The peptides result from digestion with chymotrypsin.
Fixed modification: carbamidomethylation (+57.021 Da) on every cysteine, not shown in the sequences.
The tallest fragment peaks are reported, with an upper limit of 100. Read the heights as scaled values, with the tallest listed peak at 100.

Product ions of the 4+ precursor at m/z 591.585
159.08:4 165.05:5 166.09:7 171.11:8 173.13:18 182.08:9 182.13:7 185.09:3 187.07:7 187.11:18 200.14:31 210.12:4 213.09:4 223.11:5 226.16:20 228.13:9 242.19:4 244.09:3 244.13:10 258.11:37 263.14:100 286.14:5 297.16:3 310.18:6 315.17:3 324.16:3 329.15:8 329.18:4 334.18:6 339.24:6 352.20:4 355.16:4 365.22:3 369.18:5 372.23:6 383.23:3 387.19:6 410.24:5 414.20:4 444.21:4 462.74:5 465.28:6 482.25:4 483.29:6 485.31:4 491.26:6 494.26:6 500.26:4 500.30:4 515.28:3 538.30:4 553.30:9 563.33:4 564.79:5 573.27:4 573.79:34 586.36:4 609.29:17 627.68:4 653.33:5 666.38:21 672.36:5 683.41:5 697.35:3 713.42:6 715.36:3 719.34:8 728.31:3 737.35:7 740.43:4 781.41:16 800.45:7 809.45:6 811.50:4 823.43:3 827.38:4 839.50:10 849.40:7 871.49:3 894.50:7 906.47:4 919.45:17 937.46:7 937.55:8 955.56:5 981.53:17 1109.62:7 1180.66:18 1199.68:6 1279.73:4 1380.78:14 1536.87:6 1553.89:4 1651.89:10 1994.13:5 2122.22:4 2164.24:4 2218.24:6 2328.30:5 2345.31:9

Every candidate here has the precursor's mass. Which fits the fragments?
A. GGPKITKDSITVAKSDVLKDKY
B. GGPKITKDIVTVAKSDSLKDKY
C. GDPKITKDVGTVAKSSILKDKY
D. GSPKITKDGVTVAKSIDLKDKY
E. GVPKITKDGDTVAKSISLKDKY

D - GSPKITKDGVTVAKSIDLKDKY.

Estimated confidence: 0.99
Peak assignments: 182.08 is y1; 310.18 is y2; 339.24 is PKI internal; 352.20 is b4-H2O; 372.23 is KDK internal; 465.28 is b5-H2O; 483.29 is b5; 485.31 is LKDK internal; 553.30 is y4; 627.68 is y17(3+); 666.38 is y5; 683.41 is PKITKD internal; 740.43 is y13(2+); 781.41 is y6; 809.45 is b8-H2O; 894.50 is y7; 981.53 is y8; 1109.62 is y9; 1180.66 is y10; 1279.73 is y11; 1380.78 is y12; 1536.87 is y14; 1651.89 is y15; 1994.13 is y18; 2122.22 is y19; 2164.24 is b21-H2O